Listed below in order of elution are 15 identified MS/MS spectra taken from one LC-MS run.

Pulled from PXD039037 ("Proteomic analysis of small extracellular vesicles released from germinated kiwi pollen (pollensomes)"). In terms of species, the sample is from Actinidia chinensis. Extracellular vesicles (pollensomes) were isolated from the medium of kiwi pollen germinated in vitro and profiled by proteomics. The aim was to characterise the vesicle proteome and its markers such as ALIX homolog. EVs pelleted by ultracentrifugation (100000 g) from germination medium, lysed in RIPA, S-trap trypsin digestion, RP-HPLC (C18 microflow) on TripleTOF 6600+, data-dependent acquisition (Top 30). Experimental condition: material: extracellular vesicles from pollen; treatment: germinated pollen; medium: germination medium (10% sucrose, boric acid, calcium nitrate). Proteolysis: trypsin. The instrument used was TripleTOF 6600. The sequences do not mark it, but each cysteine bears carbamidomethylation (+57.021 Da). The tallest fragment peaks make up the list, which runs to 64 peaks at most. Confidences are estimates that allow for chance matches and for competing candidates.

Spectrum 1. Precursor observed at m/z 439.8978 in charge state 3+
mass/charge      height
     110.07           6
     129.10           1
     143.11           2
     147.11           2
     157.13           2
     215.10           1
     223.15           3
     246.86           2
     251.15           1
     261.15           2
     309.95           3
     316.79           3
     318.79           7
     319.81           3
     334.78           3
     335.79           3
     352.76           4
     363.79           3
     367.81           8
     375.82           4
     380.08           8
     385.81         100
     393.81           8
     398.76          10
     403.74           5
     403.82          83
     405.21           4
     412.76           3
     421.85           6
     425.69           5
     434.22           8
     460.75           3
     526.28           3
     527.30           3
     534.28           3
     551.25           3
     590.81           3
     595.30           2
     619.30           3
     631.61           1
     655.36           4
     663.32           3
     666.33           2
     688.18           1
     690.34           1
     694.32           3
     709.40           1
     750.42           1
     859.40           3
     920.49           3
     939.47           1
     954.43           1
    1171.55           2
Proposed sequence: HLIYQHQHNK
Assignment confidence: highly likely, 90%
Ion assignments:
110.07 → H immonium
147.11 → y1
223.15 → a2
251.15 → b2
261.15 → y2
434.22 → p-NH3+++
526.28 → y4
527.30 → b4
534.28 → y8++
590.81 → y9++
655.36 → b5
663.32 → y5
920.49 → b7
1171.55 → b9

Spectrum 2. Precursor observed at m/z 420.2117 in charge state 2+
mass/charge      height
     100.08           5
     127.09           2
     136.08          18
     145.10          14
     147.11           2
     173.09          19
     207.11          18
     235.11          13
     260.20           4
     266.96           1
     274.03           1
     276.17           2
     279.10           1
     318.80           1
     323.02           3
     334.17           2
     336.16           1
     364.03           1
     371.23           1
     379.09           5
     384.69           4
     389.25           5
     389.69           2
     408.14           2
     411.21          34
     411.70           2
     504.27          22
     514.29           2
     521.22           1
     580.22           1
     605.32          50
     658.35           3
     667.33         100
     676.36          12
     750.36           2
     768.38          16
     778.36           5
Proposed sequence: ATYDEIK
Assignment confidence: almost certain, 98%
Ion assignments:
136.08 → Y immonium
145.10 → a2
147.11 → y1
173.09 → b2
260.20 → y2
334.17 → y5++
336.16 → b3
371.23 → y3-H2O
384.69 → y6++
411.21 → p-H2O++
411.70 → p-NH3++
504.27 → y4
521.22 → int YDEI
580.22 → b5
667.33 → y5
750.36 → y6-H2O
768.38 → y6

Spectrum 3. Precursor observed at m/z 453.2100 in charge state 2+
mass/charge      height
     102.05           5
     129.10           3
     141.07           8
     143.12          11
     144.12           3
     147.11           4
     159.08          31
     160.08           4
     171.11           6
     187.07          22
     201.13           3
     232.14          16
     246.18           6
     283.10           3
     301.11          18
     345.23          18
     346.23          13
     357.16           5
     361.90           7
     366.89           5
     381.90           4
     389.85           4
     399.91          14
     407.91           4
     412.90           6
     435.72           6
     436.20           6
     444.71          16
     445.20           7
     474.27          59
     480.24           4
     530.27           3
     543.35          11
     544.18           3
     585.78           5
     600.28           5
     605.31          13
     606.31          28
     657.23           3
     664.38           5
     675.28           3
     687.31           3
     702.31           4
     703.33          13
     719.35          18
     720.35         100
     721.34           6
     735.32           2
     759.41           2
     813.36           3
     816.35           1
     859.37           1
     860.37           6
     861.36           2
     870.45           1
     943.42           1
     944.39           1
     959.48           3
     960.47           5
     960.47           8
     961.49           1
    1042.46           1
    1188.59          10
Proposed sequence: GENMELGR
Assignment confidence: almost certain, 99%
Ion assignments:
102.05 → E immonium
159.08 → a2
187.07 → b2
232.14 → y2
283.10 → b3-H2O
301.11 → b3
345.23 → y3
474.27 → y4
719.35 → y6

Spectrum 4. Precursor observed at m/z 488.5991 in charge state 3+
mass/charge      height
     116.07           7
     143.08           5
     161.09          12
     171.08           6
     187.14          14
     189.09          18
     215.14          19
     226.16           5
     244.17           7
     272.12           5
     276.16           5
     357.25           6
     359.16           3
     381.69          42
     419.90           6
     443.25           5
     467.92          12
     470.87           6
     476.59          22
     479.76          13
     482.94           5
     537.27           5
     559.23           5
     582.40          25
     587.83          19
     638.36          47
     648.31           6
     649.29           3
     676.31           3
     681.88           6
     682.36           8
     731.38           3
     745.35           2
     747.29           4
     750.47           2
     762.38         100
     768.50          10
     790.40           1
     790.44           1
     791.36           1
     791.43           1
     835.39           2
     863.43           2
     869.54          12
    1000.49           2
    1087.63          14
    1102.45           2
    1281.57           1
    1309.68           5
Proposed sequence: TSTSSMTSVPKPLK
Assignment confidence: almost certain, 98%
Ion assignments:
161.09 → a2
171.08 → b2-H2O
189.09 → b2
272.12 → b3-H2O
357.25 → y3
359.16 → b4-H2O
582.40 → y5
587.83 → y11++
638.36 → y12++
681.88 → y13++
750.47 → y7-H2O
768.50 → y7
869.54 → y8
1087.63 → y10

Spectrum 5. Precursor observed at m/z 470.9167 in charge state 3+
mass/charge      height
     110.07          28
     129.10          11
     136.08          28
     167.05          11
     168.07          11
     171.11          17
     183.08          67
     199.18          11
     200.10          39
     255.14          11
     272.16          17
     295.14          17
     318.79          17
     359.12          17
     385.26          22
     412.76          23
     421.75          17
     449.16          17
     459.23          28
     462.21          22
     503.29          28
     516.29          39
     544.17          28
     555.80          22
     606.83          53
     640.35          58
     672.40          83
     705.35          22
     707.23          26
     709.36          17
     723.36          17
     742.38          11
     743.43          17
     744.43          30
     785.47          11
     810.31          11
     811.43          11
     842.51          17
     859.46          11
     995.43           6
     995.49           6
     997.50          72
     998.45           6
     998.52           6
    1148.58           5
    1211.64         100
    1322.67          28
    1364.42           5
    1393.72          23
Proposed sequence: AQTIDELHSLQR
Assignment confidence: almost certain, 99%
Ion assignments:
183.08 → b2-NH3
200.10 → b2
503.29 → y4
555.80 → y9++
640.35 → y5
995.49 → b9
997.50 → y8
1211.64 → y10
1322.67 → y11-NH3

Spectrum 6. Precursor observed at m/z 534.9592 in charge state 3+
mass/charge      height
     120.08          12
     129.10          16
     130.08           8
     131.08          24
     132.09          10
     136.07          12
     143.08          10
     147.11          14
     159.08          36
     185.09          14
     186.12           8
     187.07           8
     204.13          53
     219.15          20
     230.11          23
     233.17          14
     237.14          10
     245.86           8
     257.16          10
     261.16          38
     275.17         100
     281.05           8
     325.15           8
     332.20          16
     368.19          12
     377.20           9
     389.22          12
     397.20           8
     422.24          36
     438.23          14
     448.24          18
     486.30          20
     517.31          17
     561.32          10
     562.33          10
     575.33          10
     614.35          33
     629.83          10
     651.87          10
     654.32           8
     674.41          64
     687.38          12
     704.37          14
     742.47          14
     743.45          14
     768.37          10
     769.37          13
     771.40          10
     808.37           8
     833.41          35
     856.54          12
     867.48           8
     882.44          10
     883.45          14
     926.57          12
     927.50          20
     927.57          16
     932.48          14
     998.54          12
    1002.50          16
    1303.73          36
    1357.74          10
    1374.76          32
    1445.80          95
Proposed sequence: SAAASSMAALKQPTIR
Assignment confidence: highly likely, 90%
Ion assignments:
131.08 → a2
159.08 → b2
186.12 → y3-H2O++
230.11 → b3
486.30 → y4
614.35 → y5
651.87 → y12++
687.38 → y13++
742.47 → y6
926.57 → y8

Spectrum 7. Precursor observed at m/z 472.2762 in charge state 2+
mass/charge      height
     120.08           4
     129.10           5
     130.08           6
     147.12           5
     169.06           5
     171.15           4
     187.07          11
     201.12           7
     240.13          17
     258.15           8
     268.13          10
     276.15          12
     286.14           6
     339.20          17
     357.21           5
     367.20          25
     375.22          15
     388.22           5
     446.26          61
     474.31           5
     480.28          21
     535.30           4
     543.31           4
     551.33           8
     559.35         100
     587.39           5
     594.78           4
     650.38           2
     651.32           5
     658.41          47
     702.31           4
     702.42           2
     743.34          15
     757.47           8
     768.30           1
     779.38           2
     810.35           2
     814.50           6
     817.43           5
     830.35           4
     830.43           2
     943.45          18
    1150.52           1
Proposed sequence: EGVVLAVEK
Assignment confidence: almost certain, 99%
Ion assignments:
129.10 → y1-H2O
130.08 → y1-NH3
169.06 → b2-H2O
187.07 → b2
258.15 → a3
268.13 → b3-H2O
276.15 → y2
286.14 → b3
357.21 → y3-H2O
367.20 → b4-H2O
375.22 → y3
446.26 → y4
480.28 → b5-H2O
551.33 → b6-H2O
559.35 → y5
650.38 → b7-H2O
658.41 → y6
757.47 → y7
814.50 → y8

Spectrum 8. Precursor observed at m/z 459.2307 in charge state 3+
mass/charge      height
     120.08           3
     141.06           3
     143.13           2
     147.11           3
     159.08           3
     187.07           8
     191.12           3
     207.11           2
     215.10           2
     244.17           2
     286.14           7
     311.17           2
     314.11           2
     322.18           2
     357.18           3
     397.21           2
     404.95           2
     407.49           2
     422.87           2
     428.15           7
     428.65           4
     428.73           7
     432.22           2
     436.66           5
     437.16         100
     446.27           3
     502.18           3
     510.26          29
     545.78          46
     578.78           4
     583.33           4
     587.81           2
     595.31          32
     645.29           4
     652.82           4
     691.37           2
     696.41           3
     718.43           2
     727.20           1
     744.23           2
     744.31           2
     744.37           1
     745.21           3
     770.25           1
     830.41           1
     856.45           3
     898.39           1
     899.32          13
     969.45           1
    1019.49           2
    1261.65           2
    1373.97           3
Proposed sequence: ADVAYCIHALSR
Assignment confidence: almost certain, 99%
Ion assignments:
159.08 → a2
187.07 → b2
215.10 → int DV
286.14 → b3
357.18 → b4
397.21 → y10+++
428.73 → y7++
446.27 → y4
510.26 → y8++
545.78 → y9++
583.33 → y5
595.31 → y10++
652.82 → y11++
696.41 → y6
856.45 → y7

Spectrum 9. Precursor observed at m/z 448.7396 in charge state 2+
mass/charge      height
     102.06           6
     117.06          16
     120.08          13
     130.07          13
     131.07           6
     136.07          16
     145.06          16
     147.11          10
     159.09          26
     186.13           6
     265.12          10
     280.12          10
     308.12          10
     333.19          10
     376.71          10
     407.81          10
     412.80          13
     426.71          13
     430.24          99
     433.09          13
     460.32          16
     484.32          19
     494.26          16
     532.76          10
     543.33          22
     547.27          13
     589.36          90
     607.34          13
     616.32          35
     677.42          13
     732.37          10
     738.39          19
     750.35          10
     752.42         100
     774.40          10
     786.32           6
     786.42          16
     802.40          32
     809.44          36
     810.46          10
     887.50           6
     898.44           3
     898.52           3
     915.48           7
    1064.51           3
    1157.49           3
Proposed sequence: SGYESLLK
Assignment confidence: highly likely, 95%
Ion assignments:
117.06 → a2
136.07 → Y immonium
145.06 → b2
308.12 → b3
376.71 → y6++
460.32 → y4
589.36 → y5
732.37 → b7-H2O
752.42 → y6
809.44 → y7

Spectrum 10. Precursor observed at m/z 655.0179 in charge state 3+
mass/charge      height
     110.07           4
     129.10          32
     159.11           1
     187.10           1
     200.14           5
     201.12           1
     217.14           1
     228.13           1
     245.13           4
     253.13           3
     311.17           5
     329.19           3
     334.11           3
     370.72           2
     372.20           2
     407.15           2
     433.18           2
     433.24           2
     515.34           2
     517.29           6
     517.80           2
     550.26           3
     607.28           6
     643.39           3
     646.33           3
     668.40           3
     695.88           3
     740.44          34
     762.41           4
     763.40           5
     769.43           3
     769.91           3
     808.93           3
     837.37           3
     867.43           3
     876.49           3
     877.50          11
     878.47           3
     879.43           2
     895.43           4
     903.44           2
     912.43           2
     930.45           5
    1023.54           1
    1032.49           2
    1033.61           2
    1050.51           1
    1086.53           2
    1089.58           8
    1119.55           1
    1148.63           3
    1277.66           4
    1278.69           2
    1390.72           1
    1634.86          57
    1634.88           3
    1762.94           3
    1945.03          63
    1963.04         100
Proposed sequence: EAKPFIEDGVHPQNLIR
Assignment confidence: almost certain, 99%
Ion assignments:
110.07 → H immonium
311.17 → b3-H2O
329.19 → b3
370.72 → y6++
515.34 → y4
517.29 → y9++
643.39 → y5
695.88 → y12++
740.44 → y6
808.93 → y14-H2O++
877.50 → y7
912.43 → b8-H2O
930.45 → b8
1033.61 → y9
1086.53 → b10
1148.63 → y10
1277.66 → y11
1390.72 → y12
1634.86 → y14
1762.94 → y15
1963.04 → p

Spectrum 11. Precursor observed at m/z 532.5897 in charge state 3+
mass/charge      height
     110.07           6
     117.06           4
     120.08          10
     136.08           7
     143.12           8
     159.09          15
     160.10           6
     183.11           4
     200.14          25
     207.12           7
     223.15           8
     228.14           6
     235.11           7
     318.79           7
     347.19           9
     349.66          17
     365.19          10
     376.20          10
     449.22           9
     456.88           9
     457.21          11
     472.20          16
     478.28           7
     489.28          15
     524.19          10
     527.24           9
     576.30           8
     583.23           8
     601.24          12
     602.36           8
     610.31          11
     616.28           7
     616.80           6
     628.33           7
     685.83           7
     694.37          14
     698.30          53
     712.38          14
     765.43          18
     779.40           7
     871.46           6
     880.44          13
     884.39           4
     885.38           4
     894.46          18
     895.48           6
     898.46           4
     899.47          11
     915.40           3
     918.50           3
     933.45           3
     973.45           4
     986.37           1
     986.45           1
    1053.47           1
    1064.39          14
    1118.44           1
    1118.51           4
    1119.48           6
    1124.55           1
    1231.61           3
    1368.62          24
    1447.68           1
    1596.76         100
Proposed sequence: NIHLFSWPEHCR
Assignment confidence: almost certain, 99%
Ion assignments:
110.07 → H immonium
120.08 → F immonium
159.09 → W immonium
200.14 → a2
228.14 → b2
347.19 → b3-H2O
349.66 → y5++
365.19 → b3
472.20 → y3
478.28 → b4
524.19 → int PEHC
601.24 → y4
616.28 → y9++
694.37 → b6-H2O
698.30 → y5
712.38 → b6
880.44 → b7-H2O
884.39 → y6
898.46 → b7
1124.55 → b9
1368.62 → y10

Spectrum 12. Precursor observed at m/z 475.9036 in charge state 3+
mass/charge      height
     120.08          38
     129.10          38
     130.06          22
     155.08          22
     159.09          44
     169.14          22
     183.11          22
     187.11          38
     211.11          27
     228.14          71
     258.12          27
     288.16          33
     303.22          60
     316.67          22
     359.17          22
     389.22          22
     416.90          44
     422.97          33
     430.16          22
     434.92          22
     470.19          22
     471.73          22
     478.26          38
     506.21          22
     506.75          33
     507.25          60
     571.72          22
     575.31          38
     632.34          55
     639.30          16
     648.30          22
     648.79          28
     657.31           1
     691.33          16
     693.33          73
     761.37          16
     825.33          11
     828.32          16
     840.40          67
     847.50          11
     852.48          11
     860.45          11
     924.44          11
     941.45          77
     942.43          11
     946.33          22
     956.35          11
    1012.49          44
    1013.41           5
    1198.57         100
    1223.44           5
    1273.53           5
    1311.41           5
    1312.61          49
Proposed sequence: LNWATFSMGDKR
Assignment confidence: almost certain, 99%
Ion assignments:
120.08 → F immonium
159.09 → W immonium
228.14 → b2
258.12 → int WA
303.22 → y2
359.17 → int WAT
506.75 → y9++
648.30 → y11-NH3++
693.33 → y6
840.40 → y7
941.45 → y8
1012.49 → y9
1198.57 → y10
1312.61 → y11

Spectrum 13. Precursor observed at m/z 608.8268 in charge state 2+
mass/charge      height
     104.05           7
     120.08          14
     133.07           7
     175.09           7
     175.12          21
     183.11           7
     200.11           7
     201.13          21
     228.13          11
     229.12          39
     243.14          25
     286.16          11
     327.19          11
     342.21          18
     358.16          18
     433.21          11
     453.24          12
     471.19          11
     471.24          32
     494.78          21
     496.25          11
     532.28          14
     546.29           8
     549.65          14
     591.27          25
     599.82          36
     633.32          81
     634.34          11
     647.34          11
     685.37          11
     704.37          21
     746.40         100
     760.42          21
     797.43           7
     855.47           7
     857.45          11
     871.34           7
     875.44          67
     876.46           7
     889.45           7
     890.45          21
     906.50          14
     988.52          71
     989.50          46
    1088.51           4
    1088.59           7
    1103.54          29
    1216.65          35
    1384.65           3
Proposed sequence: LDLELTVEER
Assignment confidence: almost certain, 99%
Ion assignments:
175.12 → y1
201.13 → a2
229.12 → b2
342.21 → b3
433.21 → y3
453.24 → b4-H2O
471.24 → b4
494.78 → y8++
532.28 → y4
599.82 → p-H2O++
633.32 → y5
685.37 → b6
746.40 → y6
857.45 → y7-H2O
875.44 → y7
988.52 → y8
1103.54 → y9
1216.65 → p

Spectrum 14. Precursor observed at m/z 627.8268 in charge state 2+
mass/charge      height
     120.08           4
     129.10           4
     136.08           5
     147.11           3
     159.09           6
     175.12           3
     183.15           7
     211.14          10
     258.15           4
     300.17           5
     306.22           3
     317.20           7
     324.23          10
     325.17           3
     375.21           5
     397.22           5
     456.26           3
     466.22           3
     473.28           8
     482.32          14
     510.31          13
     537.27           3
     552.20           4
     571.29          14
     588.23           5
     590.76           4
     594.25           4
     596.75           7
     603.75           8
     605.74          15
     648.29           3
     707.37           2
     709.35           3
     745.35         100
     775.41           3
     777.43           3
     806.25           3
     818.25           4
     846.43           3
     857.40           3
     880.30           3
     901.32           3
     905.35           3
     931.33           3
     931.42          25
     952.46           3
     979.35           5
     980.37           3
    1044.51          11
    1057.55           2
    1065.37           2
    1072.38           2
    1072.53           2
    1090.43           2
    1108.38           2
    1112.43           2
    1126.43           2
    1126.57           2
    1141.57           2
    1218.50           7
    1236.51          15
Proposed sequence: LPLWPSEDAAR
Assignment confidence: almost certain, 99%
Ion assignments:
175.12 → y1
183.15 → a2
211.14 → b2
300.17 → y3-NH3
306.22 → b3-H2O
317.20 → y3
324.23 → b3
397.22 → int PLW
466.22 → y8++
510.31 → b4
571.29 → y10++
648.29 → y6
745.35 → y7
931.42 → y8
1044.51 → y9
1141.57 → y10

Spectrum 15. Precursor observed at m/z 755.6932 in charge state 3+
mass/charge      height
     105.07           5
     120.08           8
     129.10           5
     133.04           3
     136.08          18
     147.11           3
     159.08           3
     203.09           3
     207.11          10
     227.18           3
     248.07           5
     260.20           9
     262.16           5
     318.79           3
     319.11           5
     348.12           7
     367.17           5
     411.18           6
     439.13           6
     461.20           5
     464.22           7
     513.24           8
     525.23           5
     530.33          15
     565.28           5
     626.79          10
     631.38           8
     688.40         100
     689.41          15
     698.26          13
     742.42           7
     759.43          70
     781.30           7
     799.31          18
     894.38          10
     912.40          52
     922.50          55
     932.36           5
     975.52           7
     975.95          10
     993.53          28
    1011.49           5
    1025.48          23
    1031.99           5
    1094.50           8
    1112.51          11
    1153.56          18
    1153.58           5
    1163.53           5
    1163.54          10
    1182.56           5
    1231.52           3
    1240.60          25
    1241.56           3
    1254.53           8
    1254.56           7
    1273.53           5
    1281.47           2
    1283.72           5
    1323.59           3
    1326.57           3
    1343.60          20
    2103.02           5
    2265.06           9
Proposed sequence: KYCDMTLLSCAYAGTGNVLK
Assignment confidence: almost certain, 99%
Ion assignments:
136.08 → Y immonium
159.08 → int GT
227.18 → int LL
248.07 → int SC
260.20 → y2
439.13 → int YCD
461.20 → int DMTL
513.24 → b8++
530.33 → y5
631.38 → y6
688.40 → y7
698.26 → b5
759.43 → y8
781.30 → b6-H2O
799.31 → b6
894.38 → b7-H2O
912.40 → b7
922.50 → y9
975.52 → y10-H2O
993.53 → y10
1025.48 → b8
1094.50 → b9-H2O
1112.51 → b9
1153.56 → y11
1240.60 → y12
1254.53 → b10-H2O
2265.06 → p